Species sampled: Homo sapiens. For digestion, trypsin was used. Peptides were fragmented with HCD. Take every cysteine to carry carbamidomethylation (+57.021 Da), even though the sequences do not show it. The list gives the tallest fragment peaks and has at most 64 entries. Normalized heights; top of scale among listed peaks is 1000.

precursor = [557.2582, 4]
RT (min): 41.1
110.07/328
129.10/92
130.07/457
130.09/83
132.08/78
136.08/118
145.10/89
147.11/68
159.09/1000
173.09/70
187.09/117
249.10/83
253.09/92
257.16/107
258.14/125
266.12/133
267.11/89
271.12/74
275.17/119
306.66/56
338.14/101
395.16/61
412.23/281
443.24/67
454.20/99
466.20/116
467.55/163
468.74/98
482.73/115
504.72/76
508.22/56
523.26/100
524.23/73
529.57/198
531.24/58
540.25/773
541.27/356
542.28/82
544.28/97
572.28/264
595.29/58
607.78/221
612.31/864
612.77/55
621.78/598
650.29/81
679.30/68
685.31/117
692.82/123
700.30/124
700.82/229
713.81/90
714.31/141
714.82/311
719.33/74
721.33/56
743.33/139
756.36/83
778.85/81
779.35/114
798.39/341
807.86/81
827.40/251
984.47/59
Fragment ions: 110.07 imm. H; 129.10 y1-H2O; 130.09 y1-NH3; 136.08 imm. Y; 145.10 a2; 147.11 y1; 159.09 imm. W; 173.09 b2; 249.10 internal EH-H2O; 253.09 internal HD; 257.16 y2-H2O; 258.14 y2-NH3; 266.12 internal HQ; 267.11 internal EH; 275.17 y2; 306.66 y5++; 338.14 internal AEH; 395.16 internal EHQ; 412.23 y3; 443.24 b4; 466.20 internal AEHQ; 482.73 b9++; 508.22 internal PSAHD; 523.26 y4-H2O; 531.24 b10-H2O++; 540.25 b10++; 544.28 a5; 572.28 b5; 612.31 y5; 612.77 b11-H2O++; 621.78 b11++; 685.31 y16+++; 700.30 y10++; 714.82 b12++; 756.36 b7; 779.35 y12++; 798.39 y6; 807.86 b13++; 827.40 b8; 984.47 y7
Leading candidate: ATNREPSAHDYWWAEHQK (99%)
Modified residues: none
Molecular formula: C99H136N30O30
Precursor mass error: -0.1 ppm
Intensity explained: 71%
Bonds covered: 14 of 17
Source protein: DNA-dependent metalloprotease SPRTN (SPRTN, Q9H040)
Organism: Homo sapiens
Residues whose order the peaks leave open: A1-T2, N3-R4, A14-E15